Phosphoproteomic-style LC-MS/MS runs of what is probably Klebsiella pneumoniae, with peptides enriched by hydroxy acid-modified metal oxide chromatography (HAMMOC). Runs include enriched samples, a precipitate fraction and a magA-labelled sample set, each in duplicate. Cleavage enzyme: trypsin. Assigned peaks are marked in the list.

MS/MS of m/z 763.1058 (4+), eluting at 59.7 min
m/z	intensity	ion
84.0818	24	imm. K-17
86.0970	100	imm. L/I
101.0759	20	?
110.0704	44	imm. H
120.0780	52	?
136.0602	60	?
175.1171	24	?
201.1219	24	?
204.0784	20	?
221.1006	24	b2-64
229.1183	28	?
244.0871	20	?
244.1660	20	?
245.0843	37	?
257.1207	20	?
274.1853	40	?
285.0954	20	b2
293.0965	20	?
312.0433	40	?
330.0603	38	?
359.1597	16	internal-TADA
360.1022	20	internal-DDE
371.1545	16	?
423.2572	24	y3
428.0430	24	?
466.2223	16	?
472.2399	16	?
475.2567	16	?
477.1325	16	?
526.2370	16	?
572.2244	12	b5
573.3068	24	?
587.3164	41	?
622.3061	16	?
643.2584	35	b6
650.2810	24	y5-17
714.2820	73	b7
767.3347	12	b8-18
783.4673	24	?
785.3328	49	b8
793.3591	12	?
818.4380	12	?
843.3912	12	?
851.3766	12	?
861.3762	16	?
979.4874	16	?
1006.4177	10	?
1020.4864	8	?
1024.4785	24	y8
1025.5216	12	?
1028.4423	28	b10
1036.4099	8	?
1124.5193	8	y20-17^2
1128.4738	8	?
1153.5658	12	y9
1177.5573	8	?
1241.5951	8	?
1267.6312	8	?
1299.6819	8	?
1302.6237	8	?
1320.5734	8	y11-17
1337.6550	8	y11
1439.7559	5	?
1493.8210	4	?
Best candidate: HM[Oxidation]TADAAANEVIDGQATALEELDDEYLK
Probability correct: 0.90
Theoretical neutral mass: 3048.3870 Da; Precursor error: +2.3 ppm; Intensity explained: 40%; Bond coverage: 10 of 27; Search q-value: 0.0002; Measured neutral mass: 3048.394 Da; Stretches of unproven order: H1-M2, T3-D5, N9-E10, V11-T17, A18-L19, E21-E25, Y26-K28